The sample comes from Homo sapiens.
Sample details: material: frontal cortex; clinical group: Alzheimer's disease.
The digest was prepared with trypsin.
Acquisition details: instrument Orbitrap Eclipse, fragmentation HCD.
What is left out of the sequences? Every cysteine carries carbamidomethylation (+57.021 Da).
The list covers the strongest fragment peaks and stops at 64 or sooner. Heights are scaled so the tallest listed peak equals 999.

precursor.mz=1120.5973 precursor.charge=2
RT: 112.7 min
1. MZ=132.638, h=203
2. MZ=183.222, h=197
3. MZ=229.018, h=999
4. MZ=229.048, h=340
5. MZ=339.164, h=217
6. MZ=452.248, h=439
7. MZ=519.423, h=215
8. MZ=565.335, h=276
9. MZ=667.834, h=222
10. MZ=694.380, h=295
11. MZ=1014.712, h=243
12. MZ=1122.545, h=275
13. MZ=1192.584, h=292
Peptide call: [-17.0265]-QQVLLELLQAGGIVQFEESR
Conf.: probable, 90%
Other candidates: none close
Formula: C100H162N26O32
Theoretical neutral mass: 2239.1848 Da
Error: -2.1 ppm
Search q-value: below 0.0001
Protein match: Vacuolar protein sorting-associated protein 8 homolog (VPS8, Q8N3P4)
Organism: Homo sapiens
Precursor neutral mass: 2239.180 Da
Order not shown by the fragments: Q1-V3, L7-Q9, A10-R20
What each peak is:
1. MZ=132.638, h=203, assignment=?
2. MZ=183.222, h=197, assignment=?
3. MZ=229.018, h=999, assignment=?
4. MZ=229.048, h=340, assignment=?
5. MZ=339.164, h=217, assignment=b_3
6. MZ=452.248, h=439, assignment=b_4
7. MZ=519.423, h=215, assignment=?
8. MZ=565.335, h=276, assignment=b_5
9. MZ=667.834, h=222, assignment=?
10. MZ=694.380, h=295, assignment=b_6
11. MZ=1014.712, h=243, assignment=?
12. MZ=1122.545, h=275, assignment=?
13. MZ=1192.584, h=292, assignment=y_11